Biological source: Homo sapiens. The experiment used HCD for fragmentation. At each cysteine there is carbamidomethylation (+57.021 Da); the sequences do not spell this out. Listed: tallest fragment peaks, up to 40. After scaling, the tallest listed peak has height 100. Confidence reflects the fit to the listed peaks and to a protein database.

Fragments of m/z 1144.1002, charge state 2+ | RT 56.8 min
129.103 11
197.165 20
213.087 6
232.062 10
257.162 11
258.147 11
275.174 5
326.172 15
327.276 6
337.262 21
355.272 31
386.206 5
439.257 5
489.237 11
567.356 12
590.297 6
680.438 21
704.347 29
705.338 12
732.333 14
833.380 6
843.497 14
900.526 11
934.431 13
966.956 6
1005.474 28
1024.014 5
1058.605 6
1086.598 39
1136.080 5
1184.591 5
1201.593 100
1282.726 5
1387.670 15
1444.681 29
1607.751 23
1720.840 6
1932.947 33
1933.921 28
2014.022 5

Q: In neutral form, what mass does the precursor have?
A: The calculation (m/z − 1.00728) × 2 returns 2286.186 Da.

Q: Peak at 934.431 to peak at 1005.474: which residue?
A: The gap amounts to 71.043; the matching residue is alanine (A) at residue mass 71.037.

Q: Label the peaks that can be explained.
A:
275.174 y2 +QK
590.297 y4 +WE
704.347 y5 +N
833.380 y6 +E
934.431 y7 +T
1005.474 y8 +A
1201.593 y10 +PV
1387.670 y11 +W
1444.681 y12 +G
1607.751 y13 +Y
1720.840 y14 +I
1932.947 y16 +PD
966.956 y16(2+)
355.272 b3 +KLL
567.356 b5 +PD
680.438 b6 +I
843.497 b7 +Y
900.526 b8 +G
1086.598 b9 +W
1282.726 b11 +PV
129.103 y1-18
257.162 y2-18
258.147 y2-17
386.206 y3-18
337.262 b3-18
327.276 a3
1058.605 a9
213.087 int. PD
326.172 int. LPD
439.257 int. LLPD
489.237 int. PDIY

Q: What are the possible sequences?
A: KLLPDIYGWPVATENWEQK, 0.99

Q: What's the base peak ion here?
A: Identity of m/z 1201.593: y10 - the last 10 residues (PVATENWEQK), charge 1+.

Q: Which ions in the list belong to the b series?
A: b3, b5, b6, b7, b8, b9 and b11.

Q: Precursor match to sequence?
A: Error in ppm: +7.6 (calculated m/z 1144.0915).

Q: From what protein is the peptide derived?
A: Neprilysin (MME, P08473), residues 159 to 177.